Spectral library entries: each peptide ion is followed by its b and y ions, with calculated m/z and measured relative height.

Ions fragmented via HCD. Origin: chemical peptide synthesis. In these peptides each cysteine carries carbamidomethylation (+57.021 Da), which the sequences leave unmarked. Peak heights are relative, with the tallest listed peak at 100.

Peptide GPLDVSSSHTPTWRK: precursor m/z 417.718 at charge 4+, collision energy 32
147.1128 29 y1
155.0815 68 b2
268.1656 9 b3
303.2139 6 y2
309.1716 2 y7^3
338.1823 2 y8^3
344.2005 9 y5^2
367.1930 3 y9^3
383.1925 21 b4
394.7243 8 y6^2
396.2036 3 y10^3
429.2264 2 y11^3
463.2538 20 y7^2
482.2609 5 b5
489.2932 14 y3
506.7698 14 y8^2
550.2858 31 y9^2
569.2930 2 b6
590.3409 11 y4
593.8018 96 y10^2
643.3360 33 y11^2
683.3253 5 b13^2
687.3937 100 y5
700.8495 35 y12^2
788.4413 39 y6
925.5002 7 y7
1012.5323 3 y8

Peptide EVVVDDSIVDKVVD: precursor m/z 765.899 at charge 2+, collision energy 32
134.0448 3 y1
229.1183 100 b2
233.1132 27 y2
328.1867 52 b3
332.1816 1 y3
427.2551 6 b4
460.2766 12 y4
542.2820 2 b5
575.3035 15 y5
657.3090 3 b6
674.3719 12 y6
744.3410 10 b7
787.4560 3 y7
857.4251 5 b8
874.4880 5 y8
956.4935 4 b9
989.5150 6 y9
1104.5419 15 y10
1199.6154 3 b11
1203.6104 13 y11
1298.6838 12 b12
1302.6787 6 y12

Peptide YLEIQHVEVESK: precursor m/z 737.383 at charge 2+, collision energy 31
147.1128 26 y1
234.1448 91 y2
277.1547 100 b2
363.1874 22 y3
406.1973 88 b3
414.2165 13 y7^2
462.2558 29 y4
519.2813 7 b4
534.7878 17 y9^2
591.2985 39 y5
599.3091 51 y10^2
647.3399 5 b5
655.8512 40 y11^2
690.3668 39 y6
784.3988 26 b6
827.4258 87 y7
883.4672 26 b7
955.4843 61 y8
1012.5098 31 b8
1068.5684 42 y9
1111.5782 14 b9
1197.6110 57 y10
1240.6208 20 b10
1310.6951 5 y11
1327.6528 6 b11